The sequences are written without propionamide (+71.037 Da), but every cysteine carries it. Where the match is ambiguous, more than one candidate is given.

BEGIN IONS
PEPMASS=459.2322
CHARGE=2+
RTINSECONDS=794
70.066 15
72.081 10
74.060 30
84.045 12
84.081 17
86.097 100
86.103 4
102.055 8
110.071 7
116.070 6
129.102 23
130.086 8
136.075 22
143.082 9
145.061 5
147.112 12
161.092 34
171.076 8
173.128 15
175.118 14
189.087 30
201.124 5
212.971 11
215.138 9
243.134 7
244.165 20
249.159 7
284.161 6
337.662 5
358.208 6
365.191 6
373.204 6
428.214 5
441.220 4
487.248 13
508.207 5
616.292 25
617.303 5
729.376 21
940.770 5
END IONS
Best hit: TSLEENPK (confidence 99%)
Monoisotopic mass: 916.4502 Da
Cleavages seen: 6 of 7
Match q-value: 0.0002
Organism: Bos taurus
Order not shown by the fragments: T1-S2
Fragment annotation: {"y1 +K": 147.112, "y2 +P": 244.165, "y3 +N": 358.208, "y4 +E": 487.248, "y5 +E": 616.292, "y6 +L": 729.376, "y6^2+": 365.191, "b2 +TS": 189.087, "y1-18": 129.102, "y1-17": 130.086, "b2-18": 171.076, "b3-18": 284.161, "a1": 74.060, "a2": 161.092, "int SL-28": 173.128, "int SL": 201.124, "int LE-28": 215.138, "int LE": 243.134, "immonium P": 70.066, "immonium E-18": 84.045, "immonium K-17": 84.081, "immonium L/I": 86.097, "immonium E": 102.055}

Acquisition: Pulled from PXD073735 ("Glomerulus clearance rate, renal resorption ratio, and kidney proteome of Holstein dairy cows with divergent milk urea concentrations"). Species: Bos taurus. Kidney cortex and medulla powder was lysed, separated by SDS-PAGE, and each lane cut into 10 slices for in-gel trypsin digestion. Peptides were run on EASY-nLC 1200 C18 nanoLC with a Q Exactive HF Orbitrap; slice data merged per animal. Recorded for this sample: strain: German Holstein; material: kidney cortex and medulla; medium: total mixed ration, 15% crude protein. Proteolysis was carried out with trypsin. MS instrument: Q Exactive HF.